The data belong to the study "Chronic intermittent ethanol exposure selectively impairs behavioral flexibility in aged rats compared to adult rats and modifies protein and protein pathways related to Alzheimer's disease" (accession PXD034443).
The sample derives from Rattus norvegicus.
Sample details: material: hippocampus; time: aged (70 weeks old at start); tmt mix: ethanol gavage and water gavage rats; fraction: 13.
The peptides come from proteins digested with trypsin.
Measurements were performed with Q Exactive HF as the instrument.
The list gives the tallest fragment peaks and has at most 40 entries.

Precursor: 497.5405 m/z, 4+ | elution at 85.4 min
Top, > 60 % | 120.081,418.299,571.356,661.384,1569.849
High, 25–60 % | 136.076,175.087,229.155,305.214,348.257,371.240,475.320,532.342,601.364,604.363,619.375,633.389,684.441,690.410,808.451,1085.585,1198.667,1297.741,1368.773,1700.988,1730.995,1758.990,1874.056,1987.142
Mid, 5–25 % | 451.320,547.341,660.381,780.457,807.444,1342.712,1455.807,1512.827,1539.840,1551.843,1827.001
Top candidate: (tmtpro)-LGGSAVISLEGK(tmtpro)PL and a calcium ion in place of two protons (+37.947 Da), position not fixed by the fragments
Assignment confidence: high, 90%
Protein: Cofilin-1 (Cfl1, P45592); Location: 153-166
Peak assignments: {"229.155": "y2", "305.214": "cleaved tag", "418.299": "b1", "475.320": "b2", "532.342": "b3", "601.364": "b4-18", "619.375": "b4", "690.410": "b5", "1085.585": "y7", "1198.667": "y8", "1297.741": "y9", "1368.773": "y10", "1455.807": "y11", "1512.827": "y12", "1551.843": "y13-18", "1569.849": "y13", "1730.995": "a12", "1758.990": "b12", "1987.142": "prec"}